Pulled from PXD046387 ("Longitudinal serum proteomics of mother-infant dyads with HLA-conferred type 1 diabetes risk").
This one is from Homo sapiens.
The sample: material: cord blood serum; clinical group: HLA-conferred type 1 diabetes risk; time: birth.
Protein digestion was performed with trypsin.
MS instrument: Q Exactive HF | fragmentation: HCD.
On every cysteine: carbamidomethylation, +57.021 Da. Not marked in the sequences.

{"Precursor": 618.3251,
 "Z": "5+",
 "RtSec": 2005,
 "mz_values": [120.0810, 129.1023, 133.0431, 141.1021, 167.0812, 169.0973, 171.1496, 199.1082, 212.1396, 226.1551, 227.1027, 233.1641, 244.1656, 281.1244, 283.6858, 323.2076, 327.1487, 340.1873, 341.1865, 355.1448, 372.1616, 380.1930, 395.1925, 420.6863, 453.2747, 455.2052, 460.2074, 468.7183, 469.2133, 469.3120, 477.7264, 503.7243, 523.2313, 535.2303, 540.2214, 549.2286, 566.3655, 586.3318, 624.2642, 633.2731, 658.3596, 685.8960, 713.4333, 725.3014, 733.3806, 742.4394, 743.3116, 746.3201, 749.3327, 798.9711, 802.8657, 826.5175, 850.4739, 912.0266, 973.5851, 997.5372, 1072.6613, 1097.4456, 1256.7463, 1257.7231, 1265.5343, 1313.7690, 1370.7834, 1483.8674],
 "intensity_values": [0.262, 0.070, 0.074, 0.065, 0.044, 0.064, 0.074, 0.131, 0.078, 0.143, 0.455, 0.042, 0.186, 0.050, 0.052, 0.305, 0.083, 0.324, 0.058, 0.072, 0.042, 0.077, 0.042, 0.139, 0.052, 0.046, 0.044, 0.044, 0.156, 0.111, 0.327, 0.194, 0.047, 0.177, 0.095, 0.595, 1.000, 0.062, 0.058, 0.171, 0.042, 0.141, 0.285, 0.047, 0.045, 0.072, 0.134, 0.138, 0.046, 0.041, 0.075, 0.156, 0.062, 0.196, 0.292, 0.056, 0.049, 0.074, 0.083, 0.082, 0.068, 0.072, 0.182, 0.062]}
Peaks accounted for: 120.0810 Imm-F; 129.1023 y1-H2O; 133.0431 Imm-C(cam); 141.1021 int PA-CO; 169.0973 int PA; 226.1551 y2-H2O; 227.1027 b2-NH3; 244.1656 y2; 283.6858 y5^2; 323.2076 int PPK; 340.1873 int PEL; 355.1448 int CPP; 372.1616 b6^2; 395.1925 int PAPE; 420.6863 b7^2; 460.2074 b8-H2O^2; 469.2133 b8^2; 469.3120 y4; 523.2313 int PPCPA; 540.2214 b9-H2O^2; 549.2286 b9^2; 566.3655 y5; 624.2642 b11-H2O^2; 633.2731 b11^2; 685.8960 y13^2; 713.4333 y6; 725.3014 b6-H2O; 742.4394 y14^2; 743.3116 b6; 746.3201 b13^2; 798.9711 y15^2; 802.8657 b14^2; 826.5175 y7; 912.0266 y17^2; 973.5851 y8; 1072.6613 y9; 1097.4456 b9; 1256.7463 y11; 1265.5343 b11; 1313.7690 y12; 1370.7834 y13; 1483.8674 y14
Matches: {"DKTHTCPPCPAPELLGGPSVFLFPPKPK": 0.90}
Modifications: only the fixed ones
Theoretical neutral mass: 3086.5722 Da
Precursor error: +5.5 ppm
Matched intensity: 78%
Bond coverage: 17 of 27
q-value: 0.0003
Observed mass: 3086.589 Da
Specificity: one end was not made by the enzyme